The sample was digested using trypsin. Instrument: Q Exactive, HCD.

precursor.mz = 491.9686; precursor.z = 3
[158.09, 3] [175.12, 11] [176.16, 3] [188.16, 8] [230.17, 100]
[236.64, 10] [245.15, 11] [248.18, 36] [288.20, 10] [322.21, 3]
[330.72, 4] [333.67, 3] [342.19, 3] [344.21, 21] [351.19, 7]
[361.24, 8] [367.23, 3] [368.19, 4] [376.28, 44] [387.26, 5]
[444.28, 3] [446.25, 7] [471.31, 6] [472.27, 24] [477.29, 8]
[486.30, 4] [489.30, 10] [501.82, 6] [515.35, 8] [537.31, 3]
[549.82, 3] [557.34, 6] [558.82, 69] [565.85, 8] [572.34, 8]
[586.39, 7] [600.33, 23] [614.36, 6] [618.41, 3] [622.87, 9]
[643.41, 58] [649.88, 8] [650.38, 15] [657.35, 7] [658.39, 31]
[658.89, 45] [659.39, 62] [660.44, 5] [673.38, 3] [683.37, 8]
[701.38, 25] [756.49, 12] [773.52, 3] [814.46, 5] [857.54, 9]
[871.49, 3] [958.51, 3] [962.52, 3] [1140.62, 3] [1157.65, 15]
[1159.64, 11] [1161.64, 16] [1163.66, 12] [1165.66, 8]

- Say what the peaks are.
  230.17	tag ion
322.21	y_4-NH3++
330.72	y_4++
344.21	b_1
376.28	y_1
387.26	y_5++
444.28	a_2
472.27	b_2
486.30	p-NH3+++
501.82	y_7++
515.35	y_2-NH3
549.82	b_8++
557.34	y_8-NH3++
565.85	y_8++
572.34	a_3
586.39	y_3-NH3
600.33	b_3
643.41	y_4-NH3
660.44	y_4
673.38	a_4
683.37	b_4-H2O
701.38	b_4
756.49	y_5-NH3
773.52	y_5
814.46	b_5
857.54	y_6-NH3
871.49	b_6

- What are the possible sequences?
  [TMT6plex]-NQQTIGARK[TMT6plex] (near certain, 99%)

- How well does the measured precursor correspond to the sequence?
  The error is +0.7 ppm relative to the theoretical m/z of 491.9682.

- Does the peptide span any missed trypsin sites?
  It contains 1, located after R8.

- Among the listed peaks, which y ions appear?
  y1, y4, y5, y7 and y8.

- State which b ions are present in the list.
  b1, b2, b3, b4, b5, b6 and b8.